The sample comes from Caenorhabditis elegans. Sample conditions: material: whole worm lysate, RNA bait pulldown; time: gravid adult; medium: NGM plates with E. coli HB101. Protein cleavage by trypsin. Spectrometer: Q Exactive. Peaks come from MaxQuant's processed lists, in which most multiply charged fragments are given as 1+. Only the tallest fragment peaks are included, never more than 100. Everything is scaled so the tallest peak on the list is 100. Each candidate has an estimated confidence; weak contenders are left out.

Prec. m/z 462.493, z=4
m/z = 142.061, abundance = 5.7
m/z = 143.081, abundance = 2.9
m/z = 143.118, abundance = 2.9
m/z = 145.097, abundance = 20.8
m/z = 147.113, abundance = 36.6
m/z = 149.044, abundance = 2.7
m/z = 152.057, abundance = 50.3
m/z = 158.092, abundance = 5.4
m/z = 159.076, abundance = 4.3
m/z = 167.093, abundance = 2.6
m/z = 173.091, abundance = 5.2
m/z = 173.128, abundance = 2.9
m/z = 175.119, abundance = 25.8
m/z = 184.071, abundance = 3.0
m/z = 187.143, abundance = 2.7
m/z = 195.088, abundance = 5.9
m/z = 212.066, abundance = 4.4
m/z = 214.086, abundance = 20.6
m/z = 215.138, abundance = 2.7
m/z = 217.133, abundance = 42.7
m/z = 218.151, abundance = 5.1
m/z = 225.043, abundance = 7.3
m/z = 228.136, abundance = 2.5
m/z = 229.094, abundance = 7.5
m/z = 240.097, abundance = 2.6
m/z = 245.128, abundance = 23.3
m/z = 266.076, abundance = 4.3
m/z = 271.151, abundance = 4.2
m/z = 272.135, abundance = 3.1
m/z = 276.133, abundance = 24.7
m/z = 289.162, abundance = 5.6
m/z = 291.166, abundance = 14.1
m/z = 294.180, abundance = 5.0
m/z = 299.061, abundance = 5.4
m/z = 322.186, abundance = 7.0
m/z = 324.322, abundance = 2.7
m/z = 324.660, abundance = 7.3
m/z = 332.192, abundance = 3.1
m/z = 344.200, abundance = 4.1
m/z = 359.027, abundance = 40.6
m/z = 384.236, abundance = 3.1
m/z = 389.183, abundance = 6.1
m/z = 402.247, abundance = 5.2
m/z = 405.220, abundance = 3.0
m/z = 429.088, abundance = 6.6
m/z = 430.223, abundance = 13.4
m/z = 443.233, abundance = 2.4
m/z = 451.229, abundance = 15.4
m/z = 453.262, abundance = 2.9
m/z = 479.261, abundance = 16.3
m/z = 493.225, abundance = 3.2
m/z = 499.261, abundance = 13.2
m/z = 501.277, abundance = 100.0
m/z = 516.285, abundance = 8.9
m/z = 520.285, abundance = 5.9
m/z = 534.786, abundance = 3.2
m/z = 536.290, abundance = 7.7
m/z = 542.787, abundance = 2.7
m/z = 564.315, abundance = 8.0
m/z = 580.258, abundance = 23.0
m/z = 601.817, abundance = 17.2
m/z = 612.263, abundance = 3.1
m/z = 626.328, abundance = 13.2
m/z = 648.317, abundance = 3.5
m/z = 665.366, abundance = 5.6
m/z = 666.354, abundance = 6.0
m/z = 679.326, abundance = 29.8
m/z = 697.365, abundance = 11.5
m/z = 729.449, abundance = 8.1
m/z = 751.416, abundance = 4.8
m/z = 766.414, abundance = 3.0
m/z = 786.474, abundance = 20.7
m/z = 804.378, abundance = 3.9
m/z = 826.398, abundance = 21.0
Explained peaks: 158.092 [y(1)-NH3] | 175.119 [y(1)] | 271.151 [b(2)] | 272.135 [y(2)-NH3] | 289.162 [y(2)] | 384.236 [b(3)] | 402.247 [y(3)] | 499.261 [b(4)] | 516.285 [y(4)]
Ranking:
#1 RNLDVERPSYTNLNR	90%
Calculated mass: 1845.9446 Da; Matched intensity: 9%; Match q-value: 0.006; Precursor neutral mass: 1845.943 Da